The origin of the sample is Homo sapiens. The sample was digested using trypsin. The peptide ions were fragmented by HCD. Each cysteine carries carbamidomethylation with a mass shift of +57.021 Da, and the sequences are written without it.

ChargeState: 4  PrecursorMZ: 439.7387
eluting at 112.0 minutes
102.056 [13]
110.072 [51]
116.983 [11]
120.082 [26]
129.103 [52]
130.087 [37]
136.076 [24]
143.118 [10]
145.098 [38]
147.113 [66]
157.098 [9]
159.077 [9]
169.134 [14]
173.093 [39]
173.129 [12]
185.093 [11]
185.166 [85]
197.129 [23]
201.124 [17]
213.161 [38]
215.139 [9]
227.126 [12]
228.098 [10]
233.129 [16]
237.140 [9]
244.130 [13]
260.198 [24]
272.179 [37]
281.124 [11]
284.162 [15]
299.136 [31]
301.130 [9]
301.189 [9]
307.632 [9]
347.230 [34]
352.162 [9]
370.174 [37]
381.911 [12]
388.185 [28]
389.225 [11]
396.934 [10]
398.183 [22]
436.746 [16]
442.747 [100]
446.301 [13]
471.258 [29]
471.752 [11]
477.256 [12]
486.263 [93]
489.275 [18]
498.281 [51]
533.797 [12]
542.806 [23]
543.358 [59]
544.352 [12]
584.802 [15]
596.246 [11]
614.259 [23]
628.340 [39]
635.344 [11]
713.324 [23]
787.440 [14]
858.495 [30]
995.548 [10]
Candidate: TAASGIPYHSEVPVSLK (0.99)
Calculated mass: 1754.9203 Da | Matched intensity: 52% | From protein: Spectrin beta chain, non-erythrocytic 1 (SPTBN1, Q01082) | Position in protein: 2242-2258 | Observed mass: 1754.926 Da
Peak identities:
102.056	immonium E
110.072	immonium H
129.103	y1-H2O
130.087	y1-NH3
136.076	immonium Y
145.098	a2
147.113	y1
159.077	int(AS)
169.134	int(VP-CO)
173.093	b2
173.129	int(SL-CO)
197.129	int(VP)
201.124	int(SL)
215.139	y4-NH3²⁺
244.130	b3
260.198	y2
272.179	y5²⁺
284.162	int(PVS)
301.130	int(YH)
347.230	y3
370.174	b5-H2O
388.185	b5
398.183	int(PYH)
446.301	y4
489.275	y9-H2O²⁺
498.281	y9²⁺
614.259	int(PYHSE)
628.340	y11²⁺
713.324	int(PYHSEV)
858.495	y8
995.548	y9